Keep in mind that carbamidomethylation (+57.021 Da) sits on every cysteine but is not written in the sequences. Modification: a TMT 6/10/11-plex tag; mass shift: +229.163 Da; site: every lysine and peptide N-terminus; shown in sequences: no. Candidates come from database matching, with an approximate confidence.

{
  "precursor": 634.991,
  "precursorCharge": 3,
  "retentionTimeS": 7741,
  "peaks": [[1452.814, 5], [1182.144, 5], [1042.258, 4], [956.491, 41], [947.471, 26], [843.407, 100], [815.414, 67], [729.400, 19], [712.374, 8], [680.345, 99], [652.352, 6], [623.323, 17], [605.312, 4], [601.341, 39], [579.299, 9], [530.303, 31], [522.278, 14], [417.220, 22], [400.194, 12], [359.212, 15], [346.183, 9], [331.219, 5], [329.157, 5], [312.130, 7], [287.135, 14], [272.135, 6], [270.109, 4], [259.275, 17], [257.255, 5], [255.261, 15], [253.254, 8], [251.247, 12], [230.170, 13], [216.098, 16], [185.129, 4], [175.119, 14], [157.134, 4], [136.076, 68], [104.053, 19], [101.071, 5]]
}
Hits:
#1 EYTGYLMSQAIAGNR 99%
Modifications: only the fixed ones
Molecular formula: C80[13C]4H132N21[15N]O26S
Share of listed intensity explained: 89%
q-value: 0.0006
Stretches of unproven order: M7-S8, G13-N14
Peaks accounted for:
mz,ion
101.071,immonium Q
104.053,immonium M
136.076,immonium Y
157.134,AI-CO internal
175.119,y(1)
185.129,AI internal
216.098,SQ internal
230.170,intact tag
272.135,y(2)-NH3
287.135,SQA internal
329.157,y(3)-NH3
331.219,a(1)
346.183,y(3)
359.212,b(1)
400.194,y(4)-NH3
417.220,y(4)
522.278,b(2)
530.303,y(5)
601.341,y(6)
605.312,b(3)-H2O
623.323,b(3)
652.352,a(4)
680.345,b(4)
712.374,y(7)-NH3
729.400,y(7)
815.414,a(5)
843.407,b(5)
947.471,y(9)
956.491,b(6)

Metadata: Species of origin: Mytilus galloprovincialis. Sample conditions: run type: fraction series; material: hemocytes; tmt mix: 5 control and 5 Vibrio splendidus infected pools; fraction: high pH fraction 5. The protein sample was treated with trypsin for digestion. Run on LTQ Orbitrap Elite.